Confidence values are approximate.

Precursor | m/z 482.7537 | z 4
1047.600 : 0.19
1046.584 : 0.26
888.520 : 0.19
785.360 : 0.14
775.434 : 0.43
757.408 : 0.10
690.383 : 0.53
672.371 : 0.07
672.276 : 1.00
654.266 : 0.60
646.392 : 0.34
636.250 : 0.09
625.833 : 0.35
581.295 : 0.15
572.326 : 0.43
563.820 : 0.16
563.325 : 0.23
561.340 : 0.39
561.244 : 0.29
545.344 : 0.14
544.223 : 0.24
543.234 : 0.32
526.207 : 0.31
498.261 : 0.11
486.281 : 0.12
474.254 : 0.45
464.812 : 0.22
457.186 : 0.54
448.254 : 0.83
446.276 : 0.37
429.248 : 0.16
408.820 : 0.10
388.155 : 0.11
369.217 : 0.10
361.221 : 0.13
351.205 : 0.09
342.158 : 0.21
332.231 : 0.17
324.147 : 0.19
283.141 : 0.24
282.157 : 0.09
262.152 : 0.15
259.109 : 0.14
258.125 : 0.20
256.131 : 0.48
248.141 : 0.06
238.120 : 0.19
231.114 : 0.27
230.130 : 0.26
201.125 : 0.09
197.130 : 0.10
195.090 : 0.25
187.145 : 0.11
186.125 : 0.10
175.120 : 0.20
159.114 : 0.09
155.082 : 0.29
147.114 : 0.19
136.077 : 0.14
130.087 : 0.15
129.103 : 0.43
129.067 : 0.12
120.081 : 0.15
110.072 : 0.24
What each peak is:
- 147.114: y1 +K
- 332.231: y3 +GK
- 446.276: y4 +N
- 545.344: y5 +V
- 646.392: y6 +T
- 775.434: y7 +E
- 888.520: y8 +L
- 1046.584: y10 +GT
- 572.326: y11²⁺ +P
- 195.090: b2 +HG
- 342.158: b3 +F
- 457.186: b4 +D
- 544.223: b5 +S
- 672.276: b6 +Q
- 785.360: b7 +L
- 129.103: y1-H2O
- 130.087: y1-NH3
- 429.248: y4-NH3
- 486.281: y9-H2O²⁺
- 563.325: y11-H2O²⁺
- 324.147: b3-H2O
- 526.207: b5-H2O
- 654.266: b6-H2O
- 155.082: int(PG)
- 186.125: int(GK)
- 201.125: int(TV)
- 238.120: int(PGT-H2O)
- 256.131: int(PGT)
- 369.217: int(LPGT)
- 498.261: int(PGTLE)
- 110.072: immonium H
- 120.081: immonium F
Putative peptide: HGFDSQLPGTLETVNGKK (near certain)
Monoisotopic mass: 1926.9799 Da
Error: +3.0 ppm
Matched intensity: 57%
Bond coverage: 14 of 17
Taxon: Homo sapiens
Neutral mass: 1926.986 Da
Order not shown by the fragments: H1-G2, G9-T10, G16-K17

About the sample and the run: The biological source of the sample is Homo sapiens. The data were collected using HCD fragmentation.